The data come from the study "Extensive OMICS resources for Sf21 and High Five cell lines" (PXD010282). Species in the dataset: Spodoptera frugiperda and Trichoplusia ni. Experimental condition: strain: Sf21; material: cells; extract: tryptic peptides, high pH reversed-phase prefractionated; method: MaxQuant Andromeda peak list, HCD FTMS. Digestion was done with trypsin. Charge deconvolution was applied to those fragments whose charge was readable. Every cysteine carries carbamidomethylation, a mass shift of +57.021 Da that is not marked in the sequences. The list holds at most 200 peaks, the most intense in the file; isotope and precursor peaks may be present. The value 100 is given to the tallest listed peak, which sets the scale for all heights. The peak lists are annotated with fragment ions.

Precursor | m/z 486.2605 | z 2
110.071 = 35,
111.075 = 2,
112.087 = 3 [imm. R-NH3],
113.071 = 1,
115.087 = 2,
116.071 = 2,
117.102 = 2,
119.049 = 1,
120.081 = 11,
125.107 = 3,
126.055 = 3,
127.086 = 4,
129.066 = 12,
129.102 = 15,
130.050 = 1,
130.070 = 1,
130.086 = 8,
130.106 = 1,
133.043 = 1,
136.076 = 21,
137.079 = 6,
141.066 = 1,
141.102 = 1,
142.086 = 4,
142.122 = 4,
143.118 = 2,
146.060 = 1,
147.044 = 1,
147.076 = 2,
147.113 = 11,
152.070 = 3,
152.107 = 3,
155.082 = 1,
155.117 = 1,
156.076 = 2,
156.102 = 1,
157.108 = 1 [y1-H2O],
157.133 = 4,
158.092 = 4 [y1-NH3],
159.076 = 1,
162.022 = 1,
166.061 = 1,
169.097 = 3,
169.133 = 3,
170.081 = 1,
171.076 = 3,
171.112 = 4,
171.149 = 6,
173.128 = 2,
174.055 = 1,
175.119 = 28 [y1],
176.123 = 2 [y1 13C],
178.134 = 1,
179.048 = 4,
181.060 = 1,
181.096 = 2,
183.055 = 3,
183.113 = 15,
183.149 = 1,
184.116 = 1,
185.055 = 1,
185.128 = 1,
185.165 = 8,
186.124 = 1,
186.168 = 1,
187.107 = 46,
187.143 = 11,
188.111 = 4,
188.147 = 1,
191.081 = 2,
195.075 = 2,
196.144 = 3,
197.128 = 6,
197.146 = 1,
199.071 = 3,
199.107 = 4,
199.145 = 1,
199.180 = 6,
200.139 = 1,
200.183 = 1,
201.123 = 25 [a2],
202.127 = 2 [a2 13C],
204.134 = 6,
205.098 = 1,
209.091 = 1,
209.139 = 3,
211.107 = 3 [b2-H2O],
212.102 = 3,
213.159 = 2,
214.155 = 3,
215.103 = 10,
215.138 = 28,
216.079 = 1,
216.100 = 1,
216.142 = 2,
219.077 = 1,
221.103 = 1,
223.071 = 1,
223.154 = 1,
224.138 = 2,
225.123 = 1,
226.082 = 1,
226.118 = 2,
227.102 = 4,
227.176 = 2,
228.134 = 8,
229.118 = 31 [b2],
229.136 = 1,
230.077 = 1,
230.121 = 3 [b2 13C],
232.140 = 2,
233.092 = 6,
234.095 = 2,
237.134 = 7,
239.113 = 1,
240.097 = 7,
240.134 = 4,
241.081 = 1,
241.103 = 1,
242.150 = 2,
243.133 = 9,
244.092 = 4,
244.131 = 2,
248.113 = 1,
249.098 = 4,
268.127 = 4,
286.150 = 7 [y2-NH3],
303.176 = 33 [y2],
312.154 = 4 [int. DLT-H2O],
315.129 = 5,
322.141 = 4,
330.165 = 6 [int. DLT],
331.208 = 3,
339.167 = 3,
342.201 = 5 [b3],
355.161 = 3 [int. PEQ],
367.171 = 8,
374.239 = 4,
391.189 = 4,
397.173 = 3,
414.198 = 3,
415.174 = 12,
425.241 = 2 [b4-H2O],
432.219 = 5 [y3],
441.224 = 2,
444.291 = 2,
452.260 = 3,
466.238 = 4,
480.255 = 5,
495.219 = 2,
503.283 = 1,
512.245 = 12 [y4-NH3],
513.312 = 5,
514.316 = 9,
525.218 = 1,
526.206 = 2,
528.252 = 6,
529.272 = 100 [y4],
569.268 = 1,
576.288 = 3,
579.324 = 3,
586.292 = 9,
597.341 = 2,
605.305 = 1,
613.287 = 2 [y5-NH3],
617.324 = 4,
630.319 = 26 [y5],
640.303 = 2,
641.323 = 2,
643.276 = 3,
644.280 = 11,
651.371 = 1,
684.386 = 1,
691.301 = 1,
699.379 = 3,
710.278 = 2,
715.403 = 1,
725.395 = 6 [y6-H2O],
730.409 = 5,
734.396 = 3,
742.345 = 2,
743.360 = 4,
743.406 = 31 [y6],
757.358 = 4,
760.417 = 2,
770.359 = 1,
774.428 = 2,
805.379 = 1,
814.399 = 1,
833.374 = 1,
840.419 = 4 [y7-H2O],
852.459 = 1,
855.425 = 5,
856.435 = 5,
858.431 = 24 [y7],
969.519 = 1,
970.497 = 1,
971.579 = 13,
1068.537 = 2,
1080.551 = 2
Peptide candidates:
#1 LDLTPEQR	99%
Matched intensity: 36%; Observed mass: 970.506 Da